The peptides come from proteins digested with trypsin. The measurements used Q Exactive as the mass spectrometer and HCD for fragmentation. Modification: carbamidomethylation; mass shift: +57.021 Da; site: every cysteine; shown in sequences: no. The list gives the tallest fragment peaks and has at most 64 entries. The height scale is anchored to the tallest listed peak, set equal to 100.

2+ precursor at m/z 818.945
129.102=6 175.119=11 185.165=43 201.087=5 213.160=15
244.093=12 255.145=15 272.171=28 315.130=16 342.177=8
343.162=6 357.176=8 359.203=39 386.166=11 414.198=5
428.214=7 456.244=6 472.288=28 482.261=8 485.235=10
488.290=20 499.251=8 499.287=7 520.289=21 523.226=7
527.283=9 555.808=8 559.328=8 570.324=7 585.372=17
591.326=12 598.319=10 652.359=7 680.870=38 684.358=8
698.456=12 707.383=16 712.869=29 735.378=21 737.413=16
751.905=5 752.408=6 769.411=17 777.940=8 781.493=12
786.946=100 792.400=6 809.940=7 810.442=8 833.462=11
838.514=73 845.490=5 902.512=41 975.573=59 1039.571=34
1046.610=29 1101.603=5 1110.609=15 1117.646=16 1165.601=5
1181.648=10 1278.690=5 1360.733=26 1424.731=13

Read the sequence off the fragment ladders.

The neutral mass calculated from the precursor m/z 818.945 and charge 2+ is 1635.875 Da.

y ladder (C-terminus first), start = water + proton (19.018):
y1 175.119: +156.101 = R
y2 272.171: +97.052 = P
y3 359.203: +87.032 = S
y4 472.288: +113.085 = L/I
y5 585.372: +113.084 = L/I
y6 698.456: +113.084 = L/I
y7 845.490: +147.034 = M(+15.99)
y8 902.512: +57.022 = G
y9 1039.571: +137.059 = H
y10 1110.609: +71.038 = A
y11 1181.648: +71.039 = A
y(n) 1424.731: +243.083 = a gap (could be D + Q, or E + N, or G + W, in either order)
Step from the last y ion to MH+: 212.15 = a gap (could be L/I + V, in either order)

The b ions, taken from the N-terminus, build up from a proton (1.007):
b2 213.160: +212.153 = a gap (could be L/I + V, in either order)
b(n) 456.244: +243.084 = a gap (could be D + Q, or E + N, or G + W, in either order)
b(n) 527.283: +71.039 = A
b(n) 598.319: +71.036 = A
b(n) 735.378: +137.059 = H
b(n) 792.400: +57.022 = G
b(n) 1165.601: +373.201 = unidentified residues
b(n) 1278.690: +113.089 = L/I
Subtract the last b ion from the whole peptide (MH+, less water): 340.18 = unidentified residues

These singly charged ions give only part of the sequence: (212.153 Da)(243.084 Da)AAHGM[Oxidation]LLLSPR. L is written for L/I.

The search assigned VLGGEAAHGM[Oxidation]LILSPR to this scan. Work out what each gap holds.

Gap 212.153 -> VL (212.152)
Gap 243.084 -> GGE (243.086)
The peptide's calculated mass is 1635.877 Da.

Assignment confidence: 99%
Peak annotations:
175.12	y1+
185.17	a2+
201.09	int EA
213.16	b2+
244.09	int GGE
255.15	y2-NH3+
272.17	y2+
315.13	int GGEA
342.18	y3-NH3+
357.18	int LGGE
359.20	y3+
456.24	b5+
472.29	y4+
488.29	y9-CH4SO++
499.29	a6+
520.29	y9++
527.28	b6+
555.81	y10++
559.33	y11-CH4SO++
570.32	a7+
585.37	y5+
591.33	y11++
598.32	b7+
652.36	y13-CH4SO++
680.87	y14-CH4SO++
684.36	y13++
698.46	y6+
707.38	a8+
712.87	y14++
735.38	b8+
737.41	y15-CH4SO++
769.41	y15++
781.49	y7-CH4SO+
786.95	prec-CH4SO++
792.40	b9+
809.94	prec-H2O++
810.44	prec-H2O++ 13C
838.51	y8-CH4SO+
845.49	y7+
902.51	y8+
975.57	y9-CH4SO+
1039.57	y9+
1046.61	y10-CH4SO+
1101.60	b12-CH4SO+
1110.61	y10+
1117.65	y11-CH4SO+
1165.60	b12+
1181.65	y11+
1278.69	b13+
1360.73	y14-CH4SO+
1424.73	y14+